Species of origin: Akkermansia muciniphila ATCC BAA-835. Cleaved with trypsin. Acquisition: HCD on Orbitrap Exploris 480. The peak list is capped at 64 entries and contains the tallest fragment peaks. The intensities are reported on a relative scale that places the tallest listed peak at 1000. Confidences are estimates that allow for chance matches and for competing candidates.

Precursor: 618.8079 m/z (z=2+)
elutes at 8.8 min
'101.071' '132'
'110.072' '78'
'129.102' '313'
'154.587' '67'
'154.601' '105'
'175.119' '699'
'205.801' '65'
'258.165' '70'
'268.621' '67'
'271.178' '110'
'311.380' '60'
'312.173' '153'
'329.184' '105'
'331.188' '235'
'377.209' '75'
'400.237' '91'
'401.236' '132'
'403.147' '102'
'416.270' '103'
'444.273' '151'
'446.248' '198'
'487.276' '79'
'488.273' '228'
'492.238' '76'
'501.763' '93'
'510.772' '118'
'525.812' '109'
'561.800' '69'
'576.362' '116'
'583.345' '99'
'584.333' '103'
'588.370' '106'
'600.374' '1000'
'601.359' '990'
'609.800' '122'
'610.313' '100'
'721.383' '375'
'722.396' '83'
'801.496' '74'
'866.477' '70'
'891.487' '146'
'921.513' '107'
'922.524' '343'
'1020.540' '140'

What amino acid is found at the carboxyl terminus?
The residue is arginine (R).

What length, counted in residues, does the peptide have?
Residues: 11.

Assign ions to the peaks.
175.12	y_1
377.21	y_3
492.24	y_4
721.38	y_6
891.49	y_8
446.25	y_8++
1020.54	y_9
510.77	y_9++
403.15	b_4
501.76	y_9-H2O++
609.80	p-H2O++

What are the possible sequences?
DTEGITKDTTR (confidence 99%)

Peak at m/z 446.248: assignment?
mz=446.248; ion=y_8++; description=the last 8 residues (GITKDTTR), charge 2+

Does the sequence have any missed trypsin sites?
1, after K7.

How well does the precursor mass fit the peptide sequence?
Using the theoretical m/z of 618.8070, one obtains an error of +1.5 ppm.